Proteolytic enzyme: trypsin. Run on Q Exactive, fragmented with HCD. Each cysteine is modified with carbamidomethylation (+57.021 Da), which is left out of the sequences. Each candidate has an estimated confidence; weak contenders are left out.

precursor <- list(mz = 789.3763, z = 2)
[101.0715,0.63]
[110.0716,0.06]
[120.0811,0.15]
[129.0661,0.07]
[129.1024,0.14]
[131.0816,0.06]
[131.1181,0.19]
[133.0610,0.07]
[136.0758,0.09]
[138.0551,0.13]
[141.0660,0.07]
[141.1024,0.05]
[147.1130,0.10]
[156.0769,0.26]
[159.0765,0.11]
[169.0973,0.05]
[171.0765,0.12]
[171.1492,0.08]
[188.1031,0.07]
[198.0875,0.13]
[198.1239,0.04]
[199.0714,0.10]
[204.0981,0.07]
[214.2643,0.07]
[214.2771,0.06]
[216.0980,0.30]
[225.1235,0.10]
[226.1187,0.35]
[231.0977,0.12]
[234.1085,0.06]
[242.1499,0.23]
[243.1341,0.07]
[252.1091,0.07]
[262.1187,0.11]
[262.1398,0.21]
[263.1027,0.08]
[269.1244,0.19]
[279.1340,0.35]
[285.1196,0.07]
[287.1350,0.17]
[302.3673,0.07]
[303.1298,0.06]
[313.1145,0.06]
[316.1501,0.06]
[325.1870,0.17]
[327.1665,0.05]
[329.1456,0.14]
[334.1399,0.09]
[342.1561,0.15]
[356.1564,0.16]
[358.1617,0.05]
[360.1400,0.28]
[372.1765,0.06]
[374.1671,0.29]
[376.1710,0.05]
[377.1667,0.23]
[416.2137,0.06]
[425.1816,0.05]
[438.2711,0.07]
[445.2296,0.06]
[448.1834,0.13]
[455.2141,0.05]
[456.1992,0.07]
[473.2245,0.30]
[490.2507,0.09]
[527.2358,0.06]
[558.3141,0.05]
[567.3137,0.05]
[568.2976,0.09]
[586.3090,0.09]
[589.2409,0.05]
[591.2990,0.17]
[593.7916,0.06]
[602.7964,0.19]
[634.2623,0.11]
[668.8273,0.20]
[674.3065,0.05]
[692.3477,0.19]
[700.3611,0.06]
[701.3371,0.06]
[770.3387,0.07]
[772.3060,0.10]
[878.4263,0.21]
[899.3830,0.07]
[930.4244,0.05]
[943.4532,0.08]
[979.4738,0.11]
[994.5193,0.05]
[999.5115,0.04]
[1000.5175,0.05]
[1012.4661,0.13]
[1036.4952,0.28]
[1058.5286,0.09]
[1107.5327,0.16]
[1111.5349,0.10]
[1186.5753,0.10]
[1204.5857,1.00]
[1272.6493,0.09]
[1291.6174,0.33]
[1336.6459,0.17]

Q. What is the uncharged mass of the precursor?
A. A neutral mass of 1576.738 Da follows from (m/z − 1.00728) × 2.

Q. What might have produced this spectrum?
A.
1. ASQSPAGTWTTIDDK, high, 99%

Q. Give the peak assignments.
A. y1 +K = 147.1130, y2 +D = 262.1398, y3 +D = 377.1667, y4 +I = 490.2507, y5 +T = 591.2990, y6 +T = 692.3477, y7 +W = 878.4263, y8 +T = 979.4738, y9 +G = 1036.4952, y10 +A = 1107.5327, y11 +P = 1204.5857, y11 2+ = 602.7964, y12 +S = 1291.6174, b2 +AS = 159.0765, b3 +Q = 287.1350, b4 +S = 374.1671, y1-H2O = 129.1024, y3-NH3 = 360.1400, y4-NH3 = 473.2245, y11-H2O = 1186.5753, y11-H2O 2+ = 593.7916, y13-H2O 2+ = 701.3371, b2-H2O = 141.0660, b3-H2O = 269.1244, b4-H2O = 356.1564, a2 = 131.0816, internal PAG = 226.1187, internal SQS-H2O = 285.1196, internal SQS = 303.1298, internal PAGT = 327.1665, imm. Q = 101.0715

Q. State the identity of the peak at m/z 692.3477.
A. Assignment for m/z 692.3477: y6, i.e. the last 6 residues (TTIDDK), charge 1+.